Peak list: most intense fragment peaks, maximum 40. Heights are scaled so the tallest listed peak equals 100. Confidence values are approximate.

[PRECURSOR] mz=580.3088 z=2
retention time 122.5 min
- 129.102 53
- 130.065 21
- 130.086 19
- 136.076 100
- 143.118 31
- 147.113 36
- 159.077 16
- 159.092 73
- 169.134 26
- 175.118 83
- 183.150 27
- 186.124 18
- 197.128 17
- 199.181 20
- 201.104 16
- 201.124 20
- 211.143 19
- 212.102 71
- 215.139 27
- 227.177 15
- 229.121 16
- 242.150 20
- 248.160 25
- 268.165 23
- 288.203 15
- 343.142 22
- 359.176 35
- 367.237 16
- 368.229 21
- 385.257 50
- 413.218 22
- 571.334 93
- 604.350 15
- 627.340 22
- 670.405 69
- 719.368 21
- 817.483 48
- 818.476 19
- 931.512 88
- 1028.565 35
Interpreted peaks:
  175.118 y(1)
  288.203 y(2)
  385.257 y(3)
  571.334 y(4)
  670.405 y(5)
  931.512 y(7)
  1028.565 y(8)
  343.142 b(3)
  368.229 y(3)-NH3
  201.104 a(2)
  183.150 internal-PL-CO
  211.143 internal-PL
  212.102 internal-PN
  159.092 W immonium
Best hit: MPNFVWPLR
Estimated probability: 99%
Chemical formula: C56H82N14O11S; Precursor error: +1.9 ppm; From protein: Acyl-CoA thioesterase (ybgC, Q1LJX4); Protein positions: 1-9; Taxon: Cupriavidus metallidurans; Stretches of unproven order: none

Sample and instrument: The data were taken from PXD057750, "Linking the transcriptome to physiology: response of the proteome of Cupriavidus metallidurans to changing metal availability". The sample was taken from Cupriavidus metallidurans CH34. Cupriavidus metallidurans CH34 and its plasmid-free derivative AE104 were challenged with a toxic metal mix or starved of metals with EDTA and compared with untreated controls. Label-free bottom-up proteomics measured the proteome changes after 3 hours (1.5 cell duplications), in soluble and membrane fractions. The sample: medium: Tris-buffered mineral salt medium with sodium gluconate. Proteins were digested with trypsin. The spectra come from Orbitrap Exploris 480, and fragmentation was by HCD.